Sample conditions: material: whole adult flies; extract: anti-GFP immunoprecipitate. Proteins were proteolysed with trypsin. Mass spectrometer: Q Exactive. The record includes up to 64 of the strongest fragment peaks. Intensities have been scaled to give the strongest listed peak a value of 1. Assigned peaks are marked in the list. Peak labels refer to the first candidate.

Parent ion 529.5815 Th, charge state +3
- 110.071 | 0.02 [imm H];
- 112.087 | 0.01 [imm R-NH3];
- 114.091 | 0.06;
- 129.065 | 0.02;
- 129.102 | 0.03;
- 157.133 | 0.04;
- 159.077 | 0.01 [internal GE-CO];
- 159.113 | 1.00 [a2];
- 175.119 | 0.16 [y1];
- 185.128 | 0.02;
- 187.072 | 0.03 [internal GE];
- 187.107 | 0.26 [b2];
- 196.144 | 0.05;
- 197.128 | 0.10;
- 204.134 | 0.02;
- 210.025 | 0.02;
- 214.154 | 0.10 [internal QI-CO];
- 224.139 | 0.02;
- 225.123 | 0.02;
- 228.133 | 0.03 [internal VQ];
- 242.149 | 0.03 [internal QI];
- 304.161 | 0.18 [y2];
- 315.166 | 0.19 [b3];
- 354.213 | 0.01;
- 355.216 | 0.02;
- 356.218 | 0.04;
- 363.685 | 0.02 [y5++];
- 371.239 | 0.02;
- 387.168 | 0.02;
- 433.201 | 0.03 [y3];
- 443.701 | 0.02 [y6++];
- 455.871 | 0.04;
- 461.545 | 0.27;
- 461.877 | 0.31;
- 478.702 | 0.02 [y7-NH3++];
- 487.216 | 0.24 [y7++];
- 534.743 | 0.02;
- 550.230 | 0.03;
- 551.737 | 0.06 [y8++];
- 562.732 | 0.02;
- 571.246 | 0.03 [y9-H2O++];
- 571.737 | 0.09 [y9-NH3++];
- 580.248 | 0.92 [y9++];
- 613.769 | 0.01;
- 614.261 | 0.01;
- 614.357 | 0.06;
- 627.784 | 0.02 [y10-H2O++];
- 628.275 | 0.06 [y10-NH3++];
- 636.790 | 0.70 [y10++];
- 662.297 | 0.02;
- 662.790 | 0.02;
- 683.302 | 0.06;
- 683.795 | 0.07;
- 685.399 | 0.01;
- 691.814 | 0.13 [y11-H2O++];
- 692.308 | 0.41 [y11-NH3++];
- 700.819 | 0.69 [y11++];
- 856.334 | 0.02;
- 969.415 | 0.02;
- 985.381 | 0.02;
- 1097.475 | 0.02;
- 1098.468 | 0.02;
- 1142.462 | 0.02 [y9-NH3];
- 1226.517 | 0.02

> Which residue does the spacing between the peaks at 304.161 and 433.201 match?
The difference is 129.040, which corresponds to glutamate (E), residue mass 129.043.

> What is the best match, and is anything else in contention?
SVQIGESC[Carbamidomethyl]HREER 99%

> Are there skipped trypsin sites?
1 in total, after R10.

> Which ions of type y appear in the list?
y1, y2, y3, y5, y6, y7, y8, y9, y10 and y11.

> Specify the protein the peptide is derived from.
AP-3 complex subunit beta (rb-RA, A0A0C5K8A6), residues 1064 to 1076; number of other genes with the same peptide: 1.